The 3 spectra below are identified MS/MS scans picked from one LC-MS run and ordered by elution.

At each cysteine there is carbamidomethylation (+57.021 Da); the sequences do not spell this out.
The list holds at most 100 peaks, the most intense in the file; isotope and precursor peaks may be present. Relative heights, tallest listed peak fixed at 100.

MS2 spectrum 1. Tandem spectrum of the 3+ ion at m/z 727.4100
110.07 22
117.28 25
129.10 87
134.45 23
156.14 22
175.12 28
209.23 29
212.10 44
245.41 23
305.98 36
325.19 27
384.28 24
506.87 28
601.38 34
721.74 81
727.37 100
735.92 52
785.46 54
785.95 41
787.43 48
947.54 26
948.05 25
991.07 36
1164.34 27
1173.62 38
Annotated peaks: 175.12 is y1, 601.38 is y5, 787.43 is y7, 1173.62 is y11, 735.92 is y14++, 785.46 is y15++, 947.54 is y18++, 991.07 is y19++, 721.74 is prec-NH3+++, 212.10 is int. PN, 325.19 is int. PNI
Possible identities:
1) QASPNIVIALSGNKADLANKR [90%]
Backbone bonds with an ion: 8 of 20 | Order not fixed by the main ion series: Q1-A2, P4-I6, I8-L10, S11-K14, A15-D16, L17-K20

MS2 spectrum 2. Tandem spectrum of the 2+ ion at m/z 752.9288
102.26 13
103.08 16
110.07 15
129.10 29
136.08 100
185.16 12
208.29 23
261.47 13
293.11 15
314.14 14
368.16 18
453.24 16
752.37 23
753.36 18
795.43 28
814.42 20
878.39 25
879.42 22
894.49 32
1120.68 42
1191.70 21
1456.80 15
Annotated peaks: 795.43 is y6, 894.49 is y7, 1120.68 is y9, 1191.70 is y10, 314.14 is b4, 129.10 is y1-H2O, 368.16 is b5-NH3, 136.08 is imm(Y)
Possible identities:
1) GANAALLVYDITRK [90%]
Backbone bonds with an ion: 4 of 13 | Order not fixed by the main ion series: G1-A4, Y9-K14

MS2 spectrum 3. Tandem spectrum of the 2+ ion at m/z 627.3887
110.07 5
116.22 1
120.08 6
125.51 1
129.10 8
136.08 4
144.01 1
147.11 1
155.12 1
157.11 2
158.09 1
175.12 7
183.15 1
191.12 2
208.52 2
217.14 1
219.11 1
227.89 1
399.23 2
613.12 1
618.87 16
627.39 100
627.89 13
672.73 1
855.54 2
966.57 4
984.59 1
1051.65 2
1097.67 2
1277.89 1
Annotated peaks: 175.12 is y1, 855.54 is y9, 984.59 is y10, 1097.67 is y11, 399.23 is b3, 966.57 is b10, 157.11 is y1-H2O, 158.09 is y1-NH3, 618.87 is prec-NH3++, 627.39 is prec++, 627.89 is prec++ 13C
Possible identities:
1) RLEGILGGLGLR [90%]
Backbone bonds with an ion: 5 of 11 | Order not fixed by the main ion series: G4-G10

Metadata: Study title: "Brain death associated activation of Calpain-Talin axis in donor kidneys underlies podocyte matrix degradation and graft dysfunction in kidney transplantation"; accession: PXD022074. This sample is of Homo sapiens origin. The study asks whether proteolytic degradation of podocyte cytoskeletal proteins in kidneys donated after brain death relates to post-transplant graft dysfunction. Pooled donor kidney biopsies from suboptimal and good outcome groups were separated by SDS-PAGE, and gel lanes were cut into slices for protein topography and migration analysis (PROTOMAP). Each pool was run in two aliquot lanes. Conditions of this sample: run type: fraction series; material: kidney cortex biopsy, pooled; fraction: gel slice 19. The protease used was trypsin. Instrument used: Q Exactive HF.